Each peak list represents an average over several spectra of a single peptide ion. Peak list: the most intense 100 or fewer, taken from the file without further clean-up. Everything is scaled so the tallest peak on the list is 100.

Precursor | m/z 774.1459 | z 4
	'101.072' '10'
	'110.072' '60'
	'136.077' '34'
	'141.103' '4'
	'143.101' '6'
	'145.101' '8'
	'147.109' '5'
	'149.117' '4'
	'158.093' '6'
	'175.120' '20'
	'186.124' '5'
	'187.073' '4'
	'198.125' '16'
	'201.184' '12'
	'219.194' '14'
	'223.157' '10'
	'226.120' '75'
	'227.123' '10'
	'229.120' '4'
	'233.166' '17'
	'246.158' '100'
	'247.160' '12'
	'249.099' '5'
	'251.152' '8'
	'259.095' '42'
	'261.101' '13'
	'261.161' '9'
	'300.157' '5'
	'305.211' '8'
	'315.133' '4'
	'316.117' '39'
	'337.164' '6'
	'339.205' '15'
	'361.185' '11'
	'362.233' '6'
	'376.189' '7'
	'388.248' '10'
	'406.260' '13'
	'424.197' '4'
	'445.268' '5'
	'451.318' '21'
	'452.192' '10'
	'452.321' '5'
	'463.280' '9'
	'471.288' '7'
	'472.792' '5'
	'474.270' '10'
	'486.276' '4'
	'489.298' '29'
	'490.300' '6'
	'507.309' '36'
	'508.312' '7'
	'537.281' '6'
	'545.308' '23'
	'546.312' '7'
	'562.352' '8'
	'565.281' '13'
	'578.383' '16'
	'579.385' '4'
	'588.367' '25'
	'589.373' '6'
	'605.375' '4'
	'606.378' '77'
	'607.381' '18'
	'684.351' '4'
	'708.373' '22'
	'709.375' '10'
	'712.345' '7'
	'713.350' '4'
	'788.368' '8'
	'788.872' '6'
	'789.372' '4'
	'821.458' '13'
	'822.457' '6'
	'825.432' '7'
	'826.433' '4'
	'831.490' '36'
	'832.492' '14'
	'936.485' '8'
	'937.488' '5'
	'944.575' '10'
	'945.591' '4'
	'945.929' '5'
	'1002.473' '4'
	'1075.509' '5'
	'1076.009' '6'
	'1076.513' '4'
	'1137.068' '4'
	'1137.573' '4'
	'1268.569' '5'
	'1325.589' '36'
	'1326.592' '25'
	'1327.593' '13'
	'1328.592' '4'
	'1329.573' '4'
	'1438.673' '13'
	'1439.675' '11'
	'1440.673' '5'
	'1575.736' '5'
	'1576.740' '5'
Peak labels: 101.072 = Q immonium; 110.072 = H immonium; 136.077 = Y immonium; 158.093 = y1-NH3; 175.120 = y1; 187.073 = internal DA; 198.125 = internal PQ-CO; 223.157 = internal HI-CO; 226.120 = internal PQ; 227.123 = internal PQ isotope; 229.120 = internal ID; 233.166 = internal IF-CO; 246.158 = y2; 247.160 = y2 isotope; 251.152 = internal HI; 261.161 = internal IF; 300.157 = internal IDA; 305.211 = intact tag; 315.133 = internal DAQ; 337.164 = internal AQH; 339.205 = internal PQI; 361.185 = y3; 376.189 = internal FID; 406.260 = b1; 452.192 = internal DAQH; 474.270 = y4; 486.276 = internal PQIF; 489.298 = b2-H2O; 490.300 = b2-H2O isotope; 507.309 = b2; 508.312 = b2 isotope; 545.308 = y5; 546.312 = y5 isotope; 578.383 = a3; 579.385 = a3 isotope; 588.367 = b3-H2O; 589.373 = b3-H2O isotope; 606.378 = b3; 607.381 = b3 isotope; 708.373 = y6; 709.375 = y6 isotope; 788.368 = y14++; 788.872 = y14++ isotope; 789.372 = y14++ 2nd isotope; 821.458 = y7; 822.457 = y7 isotope; 831.490 = b5; 832.492 = b5 isotope; 936.485 = y8; 937.488 = y8 isotope; 944.575 = b6; 945.591 = b6 isotope; 1075.509 = y19++; 1076.009 = y19++ isotope; 1076.513 = y19++ 2nd isotope; 1137.068 = b18++; 1137.573 = b18++ isotope; 1268.569 = y11; 1325.589 = y12; 1326.592 = y12 isotope; 1327.593 = y12 2nd isotope; 1328.592 = y12 3rd isotope; 1438.673 = y13; 1439.675 = y13 isotope; 1440.673 = y13 2nd isotope; 1575.736 = y14; 1576.740 = y14 isotope
Suggested sequence: [iTRAQ8plex]-TTVPQIFIDAQHIGGC[Carbamidomethyl]DDLYALDAR (99%)
PTMs: an iTRAQ 8-plex tag on the N-terminus and carbamidomethylation on C16 | Molecular formula: C129[13C]7H213N36[15N]O43S | Calculated mass: 3092.5544 Da | Bond coverage: 17 of 24 | Organism: Escherichia coli

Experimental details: Sample from Escherichia coli. Ions fragmented via HCD.